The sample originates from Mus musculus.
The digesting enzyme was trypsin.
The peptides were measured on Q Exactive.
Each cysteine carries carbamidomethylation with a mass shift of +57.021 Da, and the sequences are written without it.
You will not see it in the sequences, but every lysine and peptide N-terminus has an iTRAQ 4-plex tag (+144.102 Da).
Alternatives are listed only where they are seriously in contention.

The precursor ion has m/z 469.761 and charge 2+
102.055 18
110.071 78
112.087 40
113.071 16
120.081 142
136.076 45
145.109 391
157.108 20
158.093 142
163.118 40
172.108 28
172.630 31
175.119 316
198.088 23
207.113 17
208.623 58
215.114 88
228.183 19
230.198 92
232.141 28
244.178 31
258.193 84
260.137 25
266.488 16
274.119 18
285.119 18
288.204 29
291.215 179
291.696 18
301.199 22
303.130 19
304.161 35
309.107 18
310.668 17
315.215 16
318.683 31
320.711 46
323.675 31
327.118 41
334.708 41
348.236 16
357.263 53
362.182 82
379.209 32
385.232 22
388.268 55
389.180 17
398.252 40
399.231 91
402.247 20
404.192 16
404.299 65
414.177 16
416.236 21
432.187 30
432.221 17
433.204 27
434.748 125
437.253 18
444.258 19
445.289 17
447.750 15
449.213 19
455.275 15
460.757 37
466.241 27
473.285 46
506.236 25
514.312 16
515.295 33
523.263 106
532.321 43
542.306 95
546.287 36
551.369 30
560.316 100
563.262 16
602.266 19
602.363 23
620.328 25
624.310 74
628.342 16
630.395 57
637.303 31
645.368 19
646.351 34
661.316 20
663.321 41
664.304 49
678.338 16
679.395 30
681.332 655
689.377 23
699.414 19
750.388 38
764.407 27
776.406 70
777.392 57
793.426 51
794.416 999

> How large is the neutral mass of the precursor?
In daltons, 937.507, from (m/z − 1.00728) × 2.

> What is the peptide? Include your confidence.
LGTGSFGR - 99%

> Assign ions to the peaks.
112.087 -> Imm-R-NH3 | 120.081 -> Imm-F | 145.109 -> intact tag | 157.108 -> y1-H2O | 158.093 -> y1-NH3 | 175.119 -> y1 | 215.114 -> y2-NH3 | 230.198 -> a1 | 232.141 -> y2 | 258.193 -> b1 | 303.130 -> internal GTGS | 315.215 -> b2 | 362.182 -> y3-NH3 | 379.209 -> y3 | 388.268 -> a3 | 398.252 -> b3-H2O | 445.289 -> a4 | 449.213 -> y4-NH3 | 455.275 -> b4-H2O | 460.757 -> parent-H2O++ | 466.241 -> y4 | 473.285 -> b4 | 506.236 -> y5-NH3 | 523.263 -> y5 | 532.321 -> a5 | 542.306 -> b5-H2O | 560.316 -> b5 | 624.310 -> y6 | 663.321 -> y7-H2O | 664.304 -> y7-NH3 | 681.332 -> y7 | 689.377 -> b6-H2O | 764.407 -> b7

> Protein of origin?
cAMP-dependent protein kinase catalytic subunit alpha (Prkaca, P05132), residues 50 to 57 (shared; other genes: 1).

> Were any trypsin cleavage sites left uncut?
Count: 0.

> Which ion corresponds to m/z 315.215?
The ion observed at m/z 315.215 is b2. It represents the first 2 residues (LG), charge 1+.